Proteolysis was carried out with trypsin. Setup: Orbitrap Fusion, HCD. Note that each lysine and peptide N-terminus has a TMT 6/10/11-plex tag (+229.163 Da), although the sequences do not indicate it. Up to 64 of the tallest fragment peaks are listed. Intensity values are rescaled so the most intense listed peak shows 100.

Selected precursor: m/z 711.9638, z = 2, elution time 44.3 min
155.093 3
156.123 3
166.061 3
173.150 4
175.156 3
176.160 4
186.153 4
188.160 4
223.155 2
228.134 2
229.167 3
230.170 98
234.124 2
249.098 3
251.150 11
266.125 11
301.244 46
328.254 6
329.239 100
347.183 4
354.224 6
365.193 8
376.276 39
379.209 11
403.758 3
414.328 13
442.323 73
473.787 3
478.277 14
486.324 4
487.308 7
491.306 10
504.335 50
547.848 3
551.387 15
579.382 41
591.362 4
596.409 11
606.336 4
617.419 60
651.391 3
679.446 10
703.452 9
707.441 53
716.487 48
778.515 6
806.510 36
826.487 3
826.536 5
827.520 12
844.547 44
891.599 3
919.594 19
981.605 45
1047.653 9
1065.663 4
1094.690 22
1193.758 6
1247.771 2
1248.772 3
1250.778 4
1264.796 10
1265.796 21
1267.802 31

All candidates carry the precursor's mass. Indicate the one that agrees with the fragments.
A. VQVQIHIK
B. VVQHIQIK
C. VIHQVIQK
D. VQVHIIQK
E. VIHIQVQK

Answer C: VIHQVIQK. Matching b and y ions: 5 for A, 8 for B, 18 for C, 10 for D and 12 for E.

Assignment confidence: almost certain
Assigned peaks: 376.276 -> y1; 504.335 -> y2; 617.419 -> y3; 716.487 -> y4; 844.547 -> y5; 981.605 -> y6; 491.306 -> y6 2+; 1094.690 -> y7; 547.848 -> y7 2+; 329.239 -> b1; 442.323 -> b2; 579.382 -> b3; 707.441 -> b4; 354.224 -> b4 2+; 806.510 -> b5; 403.758 -> b5 2+; 919.594 -> b6; 1047.653 -> b7; 486.324 -> y2-H2O; 487.308 -> y2-NH3; 827.520 -> y5-NH3; 301.244 -> a1; 414.328 -> a2; 551.387 -> a3; 679.446 -> a4; 778.515 -> a5; 891.599 -> a6; 703.452 -> p-NH3 2+; 223.155 -> internal IH-CO; 228.134 -> internal QV; 251.150 -> internal IH; 266.125 -> internal HQ; 365.193 -> internal HQV; 379.209 -> internal IHQ; 478.277 -> internal IHQV; 230.170 -> intact tag